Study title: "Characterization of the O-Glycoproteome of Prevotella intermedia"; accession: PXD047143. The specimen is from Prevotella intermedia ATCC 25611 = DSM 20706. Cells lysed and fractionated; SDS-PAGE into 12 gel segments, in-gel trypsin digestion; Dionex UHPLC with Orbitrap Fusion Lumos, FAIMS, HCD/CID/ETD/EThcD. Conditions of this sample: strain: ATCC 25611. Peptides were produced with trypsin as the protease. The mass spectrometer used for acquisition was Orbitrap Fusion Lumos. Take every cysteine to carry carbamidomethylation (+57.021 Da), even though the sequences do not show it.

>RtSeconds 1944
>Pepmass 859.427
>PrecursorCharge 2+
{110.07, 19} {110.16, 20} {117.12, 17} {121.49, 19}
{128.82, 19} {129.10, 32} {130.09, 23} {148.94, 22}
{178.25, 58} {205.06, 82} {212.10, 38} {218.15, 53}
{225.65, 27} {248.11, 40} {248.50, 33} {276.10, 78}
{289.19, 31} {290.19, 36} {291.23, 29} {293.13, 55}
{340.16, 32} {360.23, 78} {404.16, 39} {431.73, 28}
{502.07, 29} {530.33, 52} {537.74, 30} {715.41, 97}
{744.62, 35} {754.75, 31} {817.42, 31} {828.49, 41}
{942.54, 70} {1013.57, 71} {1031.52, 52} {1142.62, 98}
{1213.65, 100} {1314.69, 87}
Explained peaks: 218.15 is y2 +AK | 289.19 is y3 +A | 360.23 is y4 +A | 530.33 is y6 +GI | 715.41 is y8 +NA | 828.49 is y9 +I | 942.54 is y10 +N | 1013.57 is y11 +A | 1142.62 is y12 +E | 1213.65 is y13 +A | 1314.69 is y14 +T | 205.06 is b2 +M[Oxidation]G | 276.10 is b3 +A | 404.16 is b4 +Q | 129.10 is y1-H2O | 130.09 is y1-NH3 | 212.10 is b3-CH4SO | 340.16 is b4-CH4SO | 248.11 is a3
Candidates, best first:
* M[Oxidation]GAQTAEANINAGIAAAK - 99%
Mods: oxidation on M1 | Theoretical neutral mass: 1716.8465 Da | Share of listed intensity explained: 66% | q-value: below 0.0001